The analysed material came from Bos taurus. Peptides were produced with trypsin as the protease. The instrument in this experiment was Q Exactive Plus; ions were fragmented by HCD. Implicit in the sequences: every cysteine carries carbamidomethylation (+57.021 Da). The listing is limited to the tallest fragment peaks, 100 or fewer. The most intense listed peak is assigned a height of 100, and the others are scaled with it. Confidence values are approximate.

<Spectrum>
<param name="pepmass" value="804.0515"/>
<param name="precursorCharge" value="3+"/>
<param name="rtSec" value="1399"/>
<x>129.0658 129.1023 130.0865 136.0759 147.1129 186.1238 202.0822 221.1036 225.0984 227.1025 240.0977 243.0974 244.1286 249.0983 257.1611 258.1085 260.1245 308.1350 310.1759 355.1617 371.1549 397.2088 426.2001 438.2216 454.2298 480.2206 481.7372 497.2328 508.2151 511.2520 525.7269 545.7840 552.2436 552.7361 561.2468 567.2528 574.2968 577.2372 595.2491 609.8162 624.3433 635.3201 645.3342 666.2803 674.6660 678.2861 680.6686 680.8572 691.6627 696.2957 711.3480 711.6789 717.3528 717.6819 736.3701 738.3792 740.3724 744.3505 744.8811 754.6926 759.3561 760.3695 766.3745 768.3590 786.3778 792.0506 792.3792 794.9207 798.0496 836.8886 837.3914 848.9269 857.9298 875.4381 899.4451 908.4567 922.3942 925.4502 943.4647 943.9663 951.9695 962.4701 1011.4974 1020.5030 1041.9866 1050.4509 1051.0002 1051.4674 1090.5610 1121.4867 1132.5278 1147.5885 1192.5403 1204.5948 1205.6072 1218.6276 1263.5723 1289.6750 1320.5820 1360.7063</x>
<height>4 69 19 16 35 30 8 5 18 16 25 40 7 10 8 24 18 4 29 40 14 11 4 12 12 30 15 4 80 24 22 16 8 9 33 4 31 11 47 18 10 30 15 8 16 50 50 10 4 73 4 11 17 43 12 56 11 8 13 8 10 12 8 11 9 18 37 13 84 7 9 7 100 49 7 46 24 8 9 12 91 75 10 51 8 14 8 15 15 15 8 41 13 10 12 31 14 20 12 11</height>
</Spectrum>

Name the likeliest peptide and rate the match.
[Acetyl]-AEQHSTPEQAAAGKSHGGLGGSYK
P(correct): 99%

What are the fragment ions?
857.9298 (y18++); 951.9695 (y20++); 798.0496 (p-H2O+++); 508.2151 (b4); 962.4701 (y10); 696.2957 (b6); 129.1023 (y1-H2O); 738.3792 (y8); 1020.5030 (y21++); 678.2861 (b6-H2O); 680.6686 (y21+++); 875.4381 (y9); 595.2491 (b5); 908.4567 (y19++); 1147.5885 (y12); 355.1617 (internal PEQ); 243.0974 (b2); 147.1129 (y1); 561.2468 (b10++); 574.2968 (y12++); 1218.6276 (y13); 186.1238 (internal GK); 480.2206 (a4); 310.1759 (y2); 240.0977 (internal EQ-H2O); 511.2520 (y5); 922.3942 (b8); 258.1085 (internal EQ); 525.7269 (b9++); 1289.6750 (y14); 130.0865 (y1-NH3); 225.0984 (internal HS); 609.8162 (y13++); 227.1025 (internal PE); 136.0759 (imm(Y)); 545.7840 (y11++); 1121.4867 (b10); 1090.5610 (y11); 481.7372 (y10++); 645.3342 (y14++); 1050.4509 (b9); 1263.5723 (b12); 371.1549 (b3); 744.8811 (y16++); 438.2216 (y9++); 736.3701 (y16-NH3++); 454.2298 (y4); 943.9663 (y20-NH3++ 13C); 1320.5820 (b13); 397.2088 (y3); 768.3590 (b15++); 1360.7063 (y15); 577.2372 (b5-H2O); 680.8572 (y15++); 759.3561 (b15-H2O++); 624.3433 (y6); 1011.4974 (y21-H2O++); 837.3914 (b16++ 13C); 943.4647 (y20-NH3++); 552.7361 (b10-NH3++); 202.0822 (internal GGS); 1041.9866 (b22-H2O++); 766.3745 (y23+++); 1132.5278 (b23++); 257.1611 (internal AGK); 1051.0002 (b22++); 552.2436 (b10-H2O++); 836.8886 (b16++); 899.4451 (y19-H2O++); 848.9269 (y18-H2O++); 567.2528 (a5); 129.0658 (internal AG); 497.2328 (internal PEQAA); 426.2001 (internal PEQA)